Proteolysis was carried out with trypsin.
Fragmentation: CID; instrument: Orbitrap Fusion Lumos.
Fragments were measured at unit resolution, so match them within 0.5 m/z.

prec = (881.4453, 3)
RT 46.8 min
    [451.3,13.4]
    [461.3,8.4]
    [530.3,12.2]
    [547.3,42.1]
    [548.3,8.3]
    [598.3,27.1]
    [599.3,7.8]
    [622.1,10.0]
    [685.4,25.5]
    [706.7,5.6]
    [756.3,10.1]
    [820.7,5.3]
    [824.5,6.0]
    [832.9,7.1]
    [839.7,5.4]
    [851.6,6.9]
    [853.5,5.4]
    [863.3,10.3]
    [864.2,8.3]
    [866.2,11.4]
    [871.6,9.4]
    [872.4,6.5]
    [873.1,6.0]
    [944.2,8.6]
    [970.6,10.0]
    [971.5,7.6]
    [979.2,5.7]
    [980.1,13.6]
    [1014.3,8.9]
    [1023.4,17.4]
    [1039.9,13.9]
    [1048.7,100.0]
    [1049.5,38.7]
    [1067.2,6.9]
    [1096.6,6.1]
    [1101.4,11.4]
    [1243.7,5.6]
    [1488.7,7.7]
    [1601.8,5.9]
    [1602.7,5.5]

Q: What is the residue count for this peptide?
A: Length: 19 residues.

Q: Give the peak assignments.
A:
ion	m/z
y1	451.3
y2	598.3
y3	685.4
y4	756.3
y5	871.6
y7	1101.4
y11	1488.7
y13^2	866.2
y17^2	1048.7
b2	547.3
b11^2	706.7
b15^2	944.2
b17^2	1023.4
b18^2	1096.6
y5-H2O	853.5
b2-NH3	530.3
b16-H2O^2	970.6
b17-H2O^2 or b17-NH3^2	1014.3
y17-H2O^2 or y17-NH3^2	1039.9
b2 M+1	548.3
y2 M+1	599.3
y5 M+1	872.4

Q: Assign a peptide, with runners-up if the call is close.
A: NK[TMTpro]PGPNIESGNEDDDASFK[TMTpro]
P(correct): 99%
Runners-up: none found

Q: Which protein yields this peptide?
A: Eukaryotic translation initiation factor 5B (EIF5B, O60841), residues 206 to 224.

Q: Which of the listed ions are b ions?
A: b2, b11, b15, b17 and b18.

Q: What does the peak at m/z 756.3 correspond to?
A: m/z 756.3 represents y4, namely the last 4 residues (ASFK), charge 1+.